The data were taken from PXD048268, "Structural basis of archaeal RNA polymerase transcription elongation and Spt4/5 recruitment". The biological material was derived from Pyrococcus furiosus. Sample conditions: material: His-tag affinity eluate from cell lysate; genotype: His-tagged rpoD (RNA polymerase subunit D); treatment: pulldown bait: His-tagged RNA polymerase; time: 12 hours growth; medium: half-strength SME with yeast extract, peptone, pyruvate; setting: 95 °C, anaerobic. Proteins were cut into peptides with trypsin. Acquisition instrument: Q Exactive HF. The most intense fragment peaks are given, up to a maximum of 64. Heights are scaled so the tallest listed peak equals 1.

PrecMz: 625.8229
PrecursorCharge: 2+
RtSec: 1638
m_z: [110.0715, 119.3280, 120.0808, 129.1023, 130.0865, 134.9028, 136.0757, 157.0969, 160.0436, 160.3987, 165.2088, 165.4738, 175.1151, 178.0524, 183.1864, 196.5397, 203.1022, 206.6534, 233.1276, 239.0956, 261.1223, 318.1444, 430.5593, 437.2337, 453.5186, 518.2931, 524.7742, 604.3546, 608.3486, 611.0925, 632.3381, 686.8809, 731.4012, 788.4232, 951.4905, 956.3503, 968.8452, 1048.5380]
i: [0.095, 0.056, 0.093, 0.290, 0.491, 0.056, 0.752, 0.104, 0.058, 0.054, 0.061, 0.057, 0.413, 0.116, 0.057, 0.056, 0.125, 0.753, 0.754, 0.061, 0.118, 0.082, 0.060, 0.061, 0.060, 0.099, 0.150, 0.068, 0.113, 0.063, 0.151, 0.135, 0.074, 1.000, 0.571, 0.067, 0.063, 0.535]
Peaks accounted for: y(4) (518.2931), y(5) (632.3381), y(6) (731.4012), y(7) (788.4232), y(8) (951.4905), y(9) (1048.5380), y(9)++ (524.7742), b(2) (203.1022), internal GV-CO (129.1023), internal GV (157.0969), internal PY-CO (233.1276), internal PY (261.1223), internal PYG (318.1444), imm. Y (136.0757)
Candidates: {"TTPYGVNLTER": "99%"}
Molecular formula: C54H87N15O19; Theoretical neutral mass: 1249.6303 Da; Error: +0.8 ppm; Explained intensity: 60%; Bond coverage: 6 of 10